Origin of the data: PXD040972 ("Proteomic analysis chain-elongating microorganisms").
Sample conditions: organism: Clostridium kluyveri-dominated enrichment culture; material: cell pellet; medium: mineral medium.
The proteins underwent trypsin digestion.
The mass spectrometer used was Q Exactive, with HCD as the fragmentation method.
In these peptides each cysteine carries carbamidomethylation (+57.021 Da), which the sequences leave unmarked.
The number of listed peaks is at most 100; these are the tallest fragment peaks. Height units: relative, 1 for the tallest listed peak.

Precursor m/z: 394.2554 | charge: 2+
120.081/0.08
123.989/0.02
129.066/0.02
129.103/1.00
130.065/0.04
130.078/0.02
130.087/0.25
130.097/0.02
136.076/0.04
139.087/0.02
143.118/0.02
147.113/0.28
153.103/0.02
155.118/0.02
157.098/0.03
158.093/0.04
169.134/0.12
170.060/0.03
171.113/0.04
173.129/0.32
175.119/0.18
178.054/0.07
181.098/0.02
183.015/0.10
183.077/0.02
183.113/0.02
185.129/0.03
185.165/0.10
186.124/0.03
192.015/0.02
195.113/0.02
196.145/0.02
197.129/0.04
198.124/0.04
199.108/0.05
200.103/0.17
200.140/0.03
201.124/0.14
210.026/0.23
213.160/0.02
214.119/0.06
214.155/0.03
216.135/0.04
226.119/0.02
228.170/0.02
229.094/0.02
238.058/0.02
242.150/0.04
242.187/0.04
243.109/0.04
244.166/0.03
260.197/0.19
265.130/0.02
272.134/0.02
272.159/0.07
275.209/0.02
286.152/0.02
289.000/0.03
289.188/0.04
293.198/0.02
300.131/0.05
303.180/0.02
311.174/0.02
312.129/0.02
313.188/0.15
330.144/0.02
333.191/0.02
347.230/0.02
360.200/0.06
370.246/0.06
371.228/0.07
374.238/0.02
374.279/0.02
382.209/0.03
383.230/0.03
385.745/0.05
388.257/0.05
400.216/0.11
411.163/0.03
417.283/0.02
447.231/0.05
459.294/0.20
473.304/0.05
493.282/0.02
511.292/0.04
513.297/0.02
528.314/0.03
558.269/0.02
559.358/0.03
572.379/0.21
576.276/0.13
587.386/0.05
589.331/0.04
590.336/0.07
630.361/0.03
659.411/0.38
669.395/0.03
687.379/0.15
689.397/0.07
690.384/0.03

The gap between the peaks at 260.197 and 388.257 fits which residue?
The step is 128.060; glutamine (Q) has residue mass 128.059 and matches it.

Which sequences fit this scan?
KSIAQIK, 99%

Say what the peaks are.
{"129.103": "y1-H2O+", "659.411": "y6+", "147.113": "y1+", "130.087": "y1-NH3+", "572.379": "y5+", "459.294": "y4+", "260.197": "y2+", "313.188": "int(IAQ)", "272.159": "int(SIA)", "371.228": "y3-NH3+", "370.246": "y3-H2O+", "385.745": "precursor-NH3++", "388.257": "y3+", "199.108": "b2-NH3+", "242.187": "y2-H2O+", "216.135": "b2+", "511.292": "b5-NH3+", "198.124": "b2-H2O+", "383.230": "b4-NH3+", "528.314": "b5+"}

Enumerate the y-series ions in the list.
y1, y2, y3, y4, y5 and y6.

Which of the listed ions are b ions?
b2 and b5.